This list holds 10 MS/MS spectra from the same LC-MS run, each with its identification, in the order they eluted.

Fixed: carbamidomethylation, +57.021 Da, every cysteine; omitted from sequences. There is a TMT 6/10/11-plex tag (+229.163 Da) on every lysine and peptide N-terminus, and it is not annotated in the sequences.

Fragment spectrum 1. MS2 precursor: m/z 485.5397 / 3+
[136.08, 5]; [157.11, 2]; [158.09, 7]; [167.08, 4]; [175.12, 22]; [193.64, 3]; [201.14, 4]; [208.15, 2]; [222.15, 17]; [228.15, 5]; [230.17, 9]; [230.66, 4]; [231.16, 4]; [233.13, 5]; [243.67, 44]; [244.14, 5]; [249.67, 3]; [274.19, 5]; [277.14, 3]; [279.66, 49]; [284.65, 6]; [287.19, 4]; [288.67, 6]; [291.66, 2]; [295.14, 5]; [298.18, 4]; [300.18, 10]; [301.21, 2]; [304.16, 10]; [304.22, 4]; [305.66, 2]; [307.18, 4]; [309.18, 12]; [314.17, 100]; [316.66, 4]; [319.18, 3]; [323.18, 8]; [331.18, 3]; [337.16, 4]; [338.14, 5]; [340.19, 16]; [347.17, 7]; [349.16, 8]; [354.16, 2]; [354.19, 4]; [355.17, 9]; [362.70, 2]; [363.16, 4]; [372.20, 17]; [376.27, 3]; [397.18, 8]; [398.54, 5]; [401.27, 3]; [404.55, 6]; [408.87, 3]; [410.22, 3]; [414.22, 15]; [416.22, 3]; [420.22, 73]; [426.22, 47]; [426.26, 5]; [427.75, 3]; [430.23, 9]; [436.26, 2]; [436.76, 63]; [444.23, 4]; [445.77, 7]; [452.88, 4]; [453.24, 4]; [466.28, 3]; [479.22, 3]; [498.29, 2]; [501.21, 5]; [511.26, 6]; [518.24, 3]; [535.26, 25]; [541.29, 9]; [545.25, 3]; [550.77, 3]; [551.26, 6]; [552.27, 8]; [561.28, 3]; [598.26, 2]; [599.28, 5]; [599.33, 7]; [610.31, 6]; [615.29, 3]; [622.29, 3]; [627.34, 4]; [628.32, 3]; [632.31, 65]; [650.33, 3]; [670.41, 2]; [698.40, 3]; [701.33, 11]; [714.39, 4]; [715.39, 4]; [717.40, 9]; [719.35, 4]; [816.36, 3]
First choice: GRDS(ph)PYQS(ph)R (secure)
Peak assignments: 136.08 Y immonium, 157.11 y1-H2O+, 158.09 y1-NH3+, 175.12 y1+, 222.15 b2++, 230.17 whole tag, 244.14 y2-H3PO4+, 279.66 b3++, 287.19 b1+, 314.17 b4-H3PO4++, 316.66 y5-H3PO4++, 354.16 b4-H2O++, 362.70 b5-H3PO4++, 363.16 b4++, 372.20 y3-H3PO4+, 426.26 b2-NH3+, 444.23 b6-H3PO4++, 452.88 precursor-H3PO4+++, 535.26 y4-H3PO4+, 541.29 b3-NH3+, 627.34 b4-H3PO4+, 632.31 y5-H3PO4+

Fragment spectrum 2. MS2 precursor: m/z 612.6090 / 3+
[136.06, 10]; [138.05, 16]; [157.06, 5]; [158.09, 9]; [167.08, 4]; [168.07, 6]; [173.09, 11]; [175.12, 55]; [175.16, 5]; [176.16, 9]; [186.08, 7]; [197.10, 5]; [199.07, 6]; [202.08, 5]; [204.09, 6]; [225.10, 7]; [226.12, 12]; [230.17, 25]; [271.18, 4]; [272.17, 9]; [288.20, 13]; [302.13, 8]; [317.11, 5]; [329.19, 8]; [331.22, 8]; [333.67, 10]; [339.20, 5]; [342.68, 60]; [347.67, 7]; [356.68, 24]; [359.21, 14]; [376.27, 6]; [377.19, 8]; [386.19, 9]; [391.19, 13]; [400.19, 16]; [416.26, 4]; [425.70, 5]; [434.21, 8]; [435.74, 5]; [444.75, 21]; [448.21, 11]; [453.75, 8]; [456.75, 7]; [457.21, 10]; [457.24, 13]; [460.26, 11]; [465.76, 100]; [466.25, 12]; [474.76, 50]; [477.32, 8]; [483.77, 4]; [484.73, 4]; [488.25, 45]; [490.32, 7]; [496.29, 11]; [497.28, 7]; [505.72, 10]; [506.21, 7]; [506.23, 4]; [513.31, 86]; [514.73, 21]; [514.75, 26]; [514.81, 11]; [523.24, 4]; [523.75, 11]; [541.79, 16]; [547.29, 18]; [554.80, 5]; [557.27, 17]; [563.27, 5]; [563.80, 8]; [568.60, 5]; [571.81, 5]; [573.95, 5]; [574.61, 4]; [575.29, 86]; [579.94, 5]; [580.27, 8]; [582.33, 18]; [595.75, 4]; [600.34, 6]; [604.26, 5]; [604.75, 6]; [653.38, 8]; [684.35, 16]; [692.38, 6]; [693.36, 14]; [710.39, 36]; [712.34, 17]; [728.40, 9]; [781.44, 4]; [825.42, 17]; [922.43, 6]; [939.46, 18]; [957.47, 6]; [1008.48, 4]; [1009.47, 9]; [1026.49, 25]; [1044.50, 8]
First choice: EESHSNDQS(ph)PQIR (probable)
Peak assignments: 158.09 y1-NH3+, 175.12 y1+, 197.10 SH-CO internal, 202.08 SN internal, 225.10 SH internal, 226.12 PQ internal, 230.17 whole tag, 271.18 y2-NH3+, 288.20 y2+, 317.11 SND internal, 331.22 a1+, 339.20 PQI internal, 347.67 b4-H2O++, 356.68 b4++, 359.21 b1+, 391.19 b5-H2O++, 400.19 b5++, 416.26 y3+, 448.21 b6-H2O++, 457.21 b6++, 460.26 a2+, 488.25 b2+, 496.29 y4-NH3+, 505.72 b7-H2O++, 506.21 b7-NH3++, 513.31 y4+, 514.73 b7++, 547.29 a3+, 557.27 b3-H2O+, 575.29 b3+, 582.33 y5-H3PO4+, 684.35 a4+, 710.39 y6-H3PO4+, 712.34 b4+, 825.42 y7-H3PO4+, 939.46 y8-H3PO4+, 1026.49 y9-H3PO4+

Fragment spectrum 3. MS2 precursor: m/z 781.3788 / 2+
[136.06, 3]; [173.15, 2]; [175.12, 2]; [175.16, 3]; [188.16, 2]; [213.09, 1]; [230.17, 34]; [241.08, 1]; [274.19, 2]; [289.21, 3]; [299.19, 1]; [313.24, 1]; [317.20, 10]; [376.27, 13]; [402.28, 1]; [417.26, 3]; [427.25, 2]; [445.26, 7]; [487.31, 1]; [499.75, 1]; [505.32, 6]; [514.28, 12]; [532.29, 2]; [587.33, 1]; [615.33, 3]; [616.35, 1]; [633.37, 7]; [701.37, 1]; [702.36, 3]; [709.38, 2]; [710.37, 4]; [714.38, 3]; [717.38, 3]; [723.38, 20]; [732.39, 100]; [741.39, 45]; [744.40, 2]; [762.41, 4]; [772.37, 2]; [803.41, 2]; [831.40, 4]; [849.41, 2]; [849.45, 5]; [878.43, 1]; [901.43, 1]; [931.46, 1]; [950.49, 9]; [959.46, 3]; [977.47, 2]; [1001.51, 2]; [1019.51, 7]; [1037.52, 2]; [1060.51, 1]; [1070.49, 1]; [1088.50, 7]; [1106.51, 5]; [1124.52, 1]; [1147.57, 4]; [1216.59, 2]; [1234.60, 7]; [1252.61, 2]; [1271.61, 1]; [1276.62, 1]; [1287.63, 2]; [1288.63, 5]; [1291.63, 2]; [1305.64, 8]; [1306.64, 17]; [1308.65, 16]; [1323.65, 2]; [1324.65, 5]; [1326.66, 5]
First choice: SQS(ph)TSEQEK (probable); or SQST(ph)SEQEK (outside chance)
Too few site-determining ions to place the modification firmly.
Peak assignments for the first candidate: 230.17 whole tag, 289.21 a1+, 317.20 b1+, 376.27 y1+, 417.26 a2+, 427.25 b2-H2O+, 445.26 b2+, 487.31 y2-H2O+, 505.32 y2+, 514.28 b3-H3PO4+, 615.33 b4-H3PO4+, 616.35 y3-NH3+, 633.37 y3+, 702.36 b5-H3PO4+, 732.39 precursor-H3PO4++, 744.40 y4-H2O+, 762.41 y4+, 772.37 precursor-H2O++, 831.40 b6-H3PO4+, 849.45 y5+, 950.49 y6+, 959.46 b7-H3PO4+, 1019.51 y7-H3PO4+, 1088.50 b8-H3PO4+, 1147.57 y8-H3PO4+

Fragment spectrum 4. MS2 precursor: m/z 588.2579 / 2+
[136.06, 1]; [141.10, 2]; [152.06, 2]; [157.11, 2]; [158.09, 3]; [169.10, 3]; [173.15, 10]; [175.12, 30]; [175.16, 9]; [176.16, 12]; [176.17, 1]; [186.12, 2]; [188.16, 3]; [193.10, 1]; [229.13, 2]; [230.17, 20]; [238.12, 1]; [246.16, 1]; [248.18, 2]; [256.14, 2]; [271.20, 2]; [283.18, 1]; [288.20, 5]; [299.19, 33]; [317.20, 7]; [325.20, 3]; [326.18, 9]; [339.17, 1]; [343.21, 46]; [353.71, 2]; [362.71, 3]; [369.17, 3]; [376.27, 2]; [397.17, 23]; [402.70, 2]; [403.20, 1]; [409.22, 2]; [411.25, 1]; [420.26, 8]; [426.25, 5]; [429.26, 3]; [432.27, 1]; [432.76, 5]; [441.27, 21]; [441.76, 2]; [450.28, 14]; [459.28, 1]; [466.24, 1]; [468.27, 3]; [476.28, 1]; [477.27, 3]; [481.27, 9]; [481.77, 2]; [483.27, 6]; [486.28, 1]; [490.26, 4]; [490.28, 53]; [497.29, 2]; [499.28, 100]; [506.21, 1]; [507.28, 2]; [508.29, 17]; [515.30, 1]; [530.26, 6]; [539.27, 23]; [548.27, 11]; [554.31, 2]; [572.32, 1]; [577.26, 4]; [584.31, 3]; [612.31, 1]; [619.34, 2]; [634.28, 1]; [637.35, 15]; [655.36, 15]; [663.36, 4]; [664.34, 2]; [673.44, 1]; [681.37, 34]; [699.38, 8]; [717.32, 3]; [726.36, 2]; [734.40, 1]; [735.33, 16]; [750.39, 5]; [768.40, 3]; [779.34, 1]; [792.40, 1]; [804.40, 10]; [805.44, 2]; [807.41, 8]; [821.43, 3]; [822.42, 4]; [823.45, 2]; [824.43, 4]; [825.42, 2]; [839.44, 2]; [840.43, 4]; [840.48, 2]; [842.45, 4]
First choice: S(ph)PTGT(ph)PAR (secure)
Peak assignments: 157.11 y1-H2O+, 158.09 y1-NH3+, 175.12 y1+, 229.13 y2-NH3+, 230.17 whole tag, 246.16 y2+, 325.20 y3-H2O+, 326.18 y3-NH3+, 343.21 y3+, 369.17 a1+, 397.17 b1+, 426.25 y4-H3PO4+, 483.27 y5-H3PO4+, 497.29 b3-H3PO4+, 506.21 y4-H2O+, 539.27 precursor-H3PO4++, 554.31 b4-H3PO4+, 577.26 b3-H2O+, 584.31 y6-H3PO4+, 634.28 b4-H2O+, 681.37 y7-H3PO4+, 735.33 b5-H3PO4+, 779.34 y7+

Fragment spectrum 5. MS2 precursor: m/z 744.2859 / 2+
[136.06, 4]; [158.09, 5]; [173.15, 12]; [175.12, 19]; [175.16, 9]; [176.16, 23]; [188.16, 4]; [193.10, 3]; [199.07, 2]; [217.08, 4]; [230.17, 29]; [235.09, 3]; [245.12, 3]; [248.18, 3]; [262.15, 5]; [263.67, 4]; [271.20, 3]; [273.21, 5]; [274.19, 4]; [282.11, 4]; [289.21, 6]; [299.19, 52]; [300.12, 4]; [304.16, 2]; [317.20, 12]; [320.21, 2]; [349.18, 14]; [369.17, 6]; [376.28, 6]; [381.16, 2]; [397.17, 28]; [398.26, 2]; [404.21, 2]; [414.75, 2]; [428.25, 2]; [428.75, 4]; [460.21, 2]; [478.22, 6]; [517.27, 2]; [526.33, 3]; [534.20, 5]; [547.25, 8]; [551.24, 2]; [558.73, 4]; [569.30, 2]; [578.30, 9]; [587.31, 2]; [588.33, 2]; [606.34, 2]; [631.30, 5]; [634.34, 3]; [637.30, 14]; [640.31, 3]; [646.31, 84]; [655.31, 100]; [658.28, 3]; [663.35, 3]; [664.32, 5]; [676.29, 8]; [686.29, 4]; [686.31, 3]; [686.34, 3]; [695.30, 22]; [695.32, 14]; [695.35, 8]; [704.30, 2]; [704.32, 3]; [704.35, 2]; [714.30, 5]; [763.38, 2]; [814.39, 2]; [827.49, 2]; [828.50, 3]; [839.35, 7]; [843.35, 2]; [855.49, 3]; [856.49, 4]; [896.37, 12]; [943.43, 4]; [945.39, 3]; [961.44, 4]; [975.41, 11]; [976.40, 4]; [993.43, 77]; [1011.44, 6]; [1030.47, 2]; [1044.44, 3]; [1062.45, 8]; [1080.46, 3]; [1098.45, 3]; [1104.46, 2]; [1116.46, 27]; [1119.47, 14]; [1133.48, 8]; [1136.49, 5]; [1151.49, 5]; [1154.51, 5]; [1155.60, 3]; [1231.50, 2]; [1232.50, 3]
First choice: S(ph)PGYES(ph)ESSR (secure)
Peak assignments: 158.09 y1-NH3+, 175.12 y1+, 230.17 whole tag, 245.12 y2-NH3+, 262.15 y2+, 349.18 y3+, 369.17 a1+, 397.17 b1+, 460.21 y4-H2O+, 478.22 y4+, 547.25 y5-H3PO4+, 551.24 b3+, 676.29 y6-H3PO4+, 686.31 a4+, 695.30 precursor-H3PO4++, 714.30 b4+, 839.35 y7-H3PO4+, 843.35 b5+, 896.37 y8-H3PO4+, 993.43 y9-H3PO4+

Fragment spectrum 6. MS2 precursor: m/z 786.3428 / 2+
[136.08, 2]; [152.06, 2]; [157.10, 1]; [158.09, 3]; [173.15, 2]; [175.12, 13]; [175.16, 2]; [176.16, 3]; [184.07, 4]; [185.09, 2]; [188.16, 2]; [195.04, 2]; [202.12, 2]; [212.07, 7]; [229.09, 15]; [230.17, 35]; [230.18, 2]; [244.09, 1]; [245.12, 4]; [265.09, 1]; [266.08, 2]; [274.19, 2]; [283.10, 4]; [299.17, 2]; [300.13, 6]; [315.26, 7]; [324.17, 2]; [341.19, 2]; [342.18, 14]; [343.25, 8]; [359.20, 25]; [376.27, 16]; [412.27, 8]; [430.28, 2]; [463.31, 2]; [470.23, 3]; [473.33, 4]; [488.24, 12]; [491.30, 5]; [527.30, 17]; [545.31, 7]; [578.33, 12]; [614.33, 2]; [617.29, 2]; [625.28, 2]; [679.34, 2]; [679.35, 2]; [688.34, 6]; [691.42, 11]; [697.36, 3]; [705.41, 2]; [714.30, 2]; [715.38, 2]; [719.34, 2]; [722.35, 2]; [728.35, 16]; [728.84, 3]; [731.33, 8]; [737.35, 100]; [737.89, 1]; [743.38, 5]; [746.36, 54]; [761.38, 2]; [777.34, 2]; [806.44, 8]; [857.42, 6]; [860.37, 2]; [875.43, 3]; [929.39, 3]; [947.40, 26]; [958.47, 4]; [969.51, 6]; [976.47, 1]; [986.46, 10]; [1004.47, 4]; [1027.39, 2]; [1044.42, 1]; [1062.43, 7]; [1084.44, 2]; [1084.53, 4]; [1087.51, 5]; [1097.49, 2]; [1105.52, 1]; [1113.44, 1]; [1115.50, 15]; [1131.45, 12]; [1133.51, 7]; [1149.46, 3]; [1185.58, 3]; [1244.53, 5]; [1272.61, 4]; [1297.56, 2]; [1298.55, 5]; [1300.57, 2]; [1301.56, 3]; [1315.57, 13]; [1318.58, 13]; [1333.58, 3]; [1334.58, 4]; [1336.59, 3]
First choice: LS(ph)DSENEEPSR (secure)
Peak assignments: 157.10 PS-CO internal, 158.09 y1-NH3+, 175.12 y1+, 185.09 PS internal, 230.17 whole tag, 244.09 EN internal, 245.12 y2-NH3+, 315.26 a1+, 341.19 y3-H2O+, 342.18 y3-NH3+, 343.25 b1+, 359.20 y3+, 412.27 b2-H3PO4+, 470.23 y4-H2O+, 488.24 y4+, 527.30 b3-H3PO4+, 614.33 b4-H3PO4+, 617.29 y5+, 625.28 b3+, 714.30 y6-NH3+, 731.33 y6+, 737.35 precursor-H3PO4++, 743.38 b5-H3PO4+, 777.34 precursor-H2O++, 857.42 b6-H3PO4+, 860.37 y7+, 929.39 y8-H2O+, 947.40 y8+, 986.46 b7-H3PO4+, 1044.42 y9-H2O+, 1062.43 y9+, 1084.44 b7+, 1115.50 b8-H3PO4+, 1131.45 y10-H3PO4+

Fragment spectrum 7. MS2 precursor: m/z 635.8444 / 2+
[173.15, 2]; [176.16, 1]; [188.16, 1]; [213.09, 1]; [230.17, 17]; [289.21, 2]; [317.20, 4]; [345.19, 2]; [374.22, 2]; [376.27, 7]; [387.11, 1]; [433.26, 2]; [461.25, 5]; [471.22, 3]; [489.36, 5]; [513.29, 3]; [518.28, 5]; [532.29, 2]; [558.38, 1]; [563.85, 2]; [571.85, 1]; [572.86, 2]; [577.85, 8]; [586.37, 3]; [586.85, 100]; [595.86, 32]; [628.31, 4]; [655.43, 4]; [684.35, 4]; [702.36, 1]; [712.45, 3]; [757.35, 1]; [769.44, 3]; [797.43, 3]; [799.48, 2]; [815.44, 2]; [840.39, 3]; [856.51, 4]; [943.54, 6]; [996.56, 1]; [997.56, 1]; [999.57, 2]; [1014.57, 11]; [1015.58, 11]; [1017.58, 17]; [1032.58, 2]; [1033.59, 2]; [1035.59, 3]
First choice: SGSGPS(ph)LK (secure)
Peak assignments: 230.17 whole tag, 289.21 a1+, 317.20 b1+, 374.22 b2+, 376.27 y1+, 433.26 a3+, 461.25 b3+, 489.36 y2+, 518.28 b4+, 558.38 y3-H3PO4+, 586.85 precursor-H3PO4++, 655.43 y4-H3PO4+, 684.35 b6-H3PO4+, 712.45 y5-H3PO4+, 797.43 b7-H3PO4+, 799.48 y6-H3PO4+, 856.51 y7-H3PO4+

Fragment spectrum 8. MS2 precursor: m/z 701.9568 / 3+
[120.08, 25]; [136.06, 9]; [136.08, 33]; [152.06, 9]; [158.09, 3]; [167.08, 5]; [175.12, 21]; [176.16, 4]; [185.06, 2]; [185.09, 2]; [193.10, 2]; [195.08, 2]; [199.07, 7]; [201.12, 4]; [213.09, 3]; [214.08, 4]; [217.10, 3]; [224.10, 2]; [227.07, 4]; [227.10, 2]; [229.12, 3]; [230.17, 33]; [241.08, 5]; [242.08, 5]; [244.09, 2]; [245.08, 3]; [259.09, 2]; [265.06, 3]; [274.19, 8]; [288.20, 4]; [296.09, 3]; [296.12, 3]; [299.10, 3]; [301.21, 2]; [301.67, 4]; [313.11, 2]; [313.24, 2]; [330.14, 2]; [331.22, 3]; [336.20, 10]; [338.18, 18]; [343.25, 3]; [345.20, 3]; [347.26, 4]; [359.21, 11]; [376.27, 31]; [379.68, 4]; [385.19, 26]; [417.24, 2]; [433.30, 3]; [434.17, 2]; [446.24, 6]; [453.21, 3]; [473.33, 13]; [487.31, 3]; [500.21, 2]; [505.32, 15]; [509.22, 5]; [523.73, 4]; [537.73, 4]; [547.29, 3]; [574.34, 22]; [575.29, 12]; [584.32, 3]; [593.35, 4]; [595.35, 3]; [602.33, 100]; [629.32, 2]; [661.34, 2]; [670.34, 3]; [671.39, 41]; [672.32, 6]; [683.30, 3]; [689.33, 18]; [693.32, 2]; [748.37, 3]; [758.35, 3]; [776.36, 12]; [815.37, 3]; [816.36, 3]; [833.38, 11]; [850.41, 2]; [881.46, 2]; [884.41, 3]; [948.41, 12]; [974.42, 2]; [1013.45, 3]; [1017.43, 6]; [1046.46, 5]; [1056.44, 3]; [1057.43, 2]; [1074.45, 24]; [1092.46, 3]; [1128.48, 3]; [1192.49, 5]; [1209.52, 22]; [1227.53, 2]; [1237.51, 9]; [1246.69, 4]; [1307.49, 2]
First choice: ESENSGDS(ph)GYPS(ph)EK (secure)
Peak assignments: 136.08 Y immonium, 230.17 whole tag, 244.09 EN internal, 265.06 PS(ph) internal, 331.22 a1+, 336.20 y4-H3PO4++, 359.21 b1+, 376.27 y1+, 385.19 y4++, 446.24 b2+, 487.31 y2-H2O+, 505.32 y2+, 547.29 a3+, 574.34 y3-H3PO4+, 575.29 b3+, 661.34 a4+, 671.39 y4-H3PO4+, 672.32 y3+, 689.33 b4+, 748.37 a5+, 758.35 b5-H2O+, 776.36 b5+, 815.37 b6-H2O+, 816.36 b6-NH3+, 833.38 b6+, 948.41 b7+, 1017.43 b8-H3PO4+, 1074.45 b9-H3PO4+, 1237.51 b10-H3PO4+

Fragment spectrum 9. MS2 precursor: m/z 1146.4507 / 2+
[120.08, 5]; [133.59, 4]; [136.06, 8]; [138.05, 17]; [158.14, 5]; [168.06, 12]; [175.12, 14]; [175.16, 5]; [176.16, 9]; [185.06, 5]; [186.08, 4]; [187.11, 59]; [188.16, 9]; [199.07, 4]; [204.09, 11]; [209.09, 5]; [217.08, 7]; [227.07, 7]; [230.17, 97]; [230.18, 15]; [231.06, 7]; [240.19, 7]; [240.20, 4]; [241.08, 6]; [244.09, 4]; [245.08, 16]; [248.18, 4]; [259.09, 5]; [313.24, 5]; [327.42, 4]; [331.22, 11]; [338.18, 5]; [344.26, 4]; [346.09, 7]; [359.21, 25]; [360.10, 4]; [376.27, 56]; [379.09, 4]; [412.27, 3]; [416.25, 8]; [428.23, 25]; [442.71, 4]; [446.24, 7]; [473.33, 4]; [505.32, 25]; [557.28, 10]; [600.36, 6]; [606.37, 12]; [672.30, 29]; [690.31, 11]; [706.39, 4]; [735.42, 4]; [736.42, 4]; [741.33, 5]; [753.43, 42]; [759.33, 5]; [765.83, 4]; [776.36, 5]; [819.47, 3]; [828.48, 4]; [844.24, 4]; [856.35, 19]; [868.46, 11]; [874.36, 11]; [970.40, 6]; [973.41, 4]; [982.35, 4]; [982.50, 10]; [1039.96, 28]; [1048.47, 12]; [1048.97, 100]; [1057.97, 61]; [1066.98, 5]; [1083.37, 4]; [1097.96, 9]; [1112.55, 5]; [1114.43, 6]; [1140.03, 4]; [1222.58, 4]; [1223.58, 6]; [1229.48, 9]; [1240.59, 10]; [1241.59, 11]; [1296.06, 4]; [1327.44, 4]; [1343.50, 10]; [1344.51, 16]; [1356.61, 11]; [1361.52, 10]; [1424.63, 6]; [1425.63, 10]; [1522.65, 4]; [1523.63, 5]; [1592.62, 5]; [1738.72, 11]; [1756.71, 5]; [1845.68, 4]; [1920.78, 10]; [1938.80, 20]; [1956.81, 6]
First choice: ES(ph)EDS(ph)DEENDFTEK (secure)
Peak assignments: 120.08 F immonium, 230.17 whole tag, 331.22 a1+, 359.21 b1+, 376.27 y1+, 428.23 b2-H3PO4+, 505.32 y2+, 557.28 b3-H3PO4+, 606.37 y3+, 672.30 b4-H3PO4+, 735.42 y4-H2O+, 753.43 y4+, 868.46 y5+, 982.50 y6+, 1083.37 b7-H3PO4+, 1222.58 y8-H2O+, 1223.58 y8-H2O+ 13C, 1240.59 y8+, 1241.59 y8+ 13C, 1424.63 y10-H3PO4+, 1425.63 y10-H3PO4+ 13C

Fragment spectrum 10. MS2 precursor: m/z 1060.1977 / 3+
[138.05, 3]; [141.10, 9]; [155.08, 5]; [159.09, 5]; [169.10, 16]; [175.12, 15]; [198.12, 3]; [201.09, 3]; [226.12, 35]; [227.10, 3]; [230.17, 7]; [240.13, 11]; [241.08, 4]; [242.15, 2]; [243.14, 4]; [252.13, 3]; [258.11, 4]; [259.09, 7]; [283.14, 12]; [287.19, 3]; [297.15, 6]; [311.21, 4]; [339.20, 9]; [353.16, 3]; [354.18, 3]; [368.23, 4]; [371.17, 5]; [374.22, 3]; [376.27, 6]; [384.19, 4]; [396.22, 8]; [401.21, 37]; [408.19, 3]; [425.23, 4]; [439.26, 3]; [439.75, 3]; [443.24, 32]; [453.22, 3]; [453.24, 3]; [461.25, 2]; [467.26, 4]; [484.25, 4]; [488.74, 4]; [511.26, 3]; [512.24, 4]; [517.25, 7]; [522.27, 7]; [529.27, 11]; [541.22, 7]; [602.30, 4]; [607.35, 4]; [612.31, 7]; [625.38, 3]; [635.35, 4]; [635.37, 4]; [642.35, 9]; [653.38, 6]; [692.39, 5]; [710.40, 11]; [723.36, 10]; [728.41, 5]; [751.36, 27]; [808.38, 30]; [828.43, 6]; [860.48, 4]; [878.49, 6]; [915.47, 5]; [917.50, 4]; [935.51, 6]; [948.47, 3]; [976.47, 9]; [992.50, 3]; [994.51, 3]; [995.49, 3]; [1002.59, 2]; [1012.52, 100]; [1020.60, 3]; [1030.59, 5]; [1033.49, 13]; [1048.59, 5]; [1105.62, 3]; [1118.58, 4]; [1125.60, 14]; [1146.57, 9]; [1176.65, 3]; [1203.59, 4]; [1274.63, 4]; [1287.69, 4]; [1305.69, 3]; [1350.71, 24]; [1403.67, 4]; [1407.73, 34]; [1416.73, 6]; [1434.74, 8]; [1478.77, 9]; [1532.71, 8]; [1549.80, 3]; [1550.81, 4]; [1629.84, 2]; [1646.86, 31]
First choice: GSS(ph)PLGPAGLGAEEPAAGPQLPSWLQPER (secure)
Peak assignments: 141.10 PA-CO internal, 155.08 GP internal, 159.09 W immonium, 169.10 PA internal, 175.12 y1+, 198.12 PQ-CO internal, 201.09 AE internal, 226.12 PQ internal, 227.10 EP internal, 230.17 whole tag, 240.13 PAA internal, 241.08 EE-H2O internal, 242.15 QL internal, 258.11 GAE internal, 259.09 EE internal, 283.14 GPQ internal, 287.19 b1+, 297.15 PAAG internal, 339.20 PQL internal, 353.16 PSW-H2O internal, 354.18 AGPQ internal, 371.17 PSW internal, 374.22 b2+, 384.19 y3-NH3+, 396.22 GPQL internal, 401.21 y3+, 443.24 b3-H3PO4+, 467.26 PAGLGA internal, 484.25 LPSW internal, 511.26 y4-H2O+, 512.24 y4-NH3+, 522.27 PAAGPQ internal, 529.27 y4+, 541.22 b3+, 612.31 PSWLQ internal, 642.35 y5+, 653.38 b5-H3PO4+, 710.40 b6-H3PO4+, 723.36 a5+, 751.36 b5+, 808.38 b6+, 828.43 y6+, 878.49 b8-H3PO4+, 915.47 y7+, 935.51 b9-H3PO4+, 948.47 a8+, 976.47 b8+, 994.51 y8-H2O+, 995.49 y8-NH3+, 1012.52 y8+, 1033.49 b9+, 1048.59 b10-H3PO4+, 1105.62 b11-H3PO4+, 1118.58 a10+, 1125.60 y9+, 1146.57 b10+, 1176.65 b12-H3PO4+, 1203.59 b11+, 1274.63 b12+, 1305.69 b13-H3PO4+, 1350.71 y11+, 1403.67 b13+, 1407.73 y12+, 1434.74 b14-H3PO4+, 1478.77 y13+, 1532.71 b14+, 1549.80 y14+, 1550.81 y14+ 13C, 1629.84 y15-NH3+, 1646.86 y15+

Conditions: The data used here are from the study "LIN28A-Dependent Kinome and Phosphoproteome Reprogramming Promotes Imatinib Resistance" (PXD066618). Biological source: Homo sapiens. The study compares the proteome and phosphoproteome of the K562 chronic myeloid leukemia cell line with an imatinib-resistant derivative (ImR), cultured with or without imatinib, to find mediators of tyrosine kinase inhibitor resistance. Further TMT plexes compare ImR cells with LIN28A shRNA knockdown against scrambled control, and K562 cells overexpressing LIN28A against empty vector. Each run is a high-pH fraction of one multiplexed TMT-11plex pool, so conditions are mixed within each run. The digest was prepared with trypsin. Instrument and fragmentation method: Q Exactive Plus, HCD.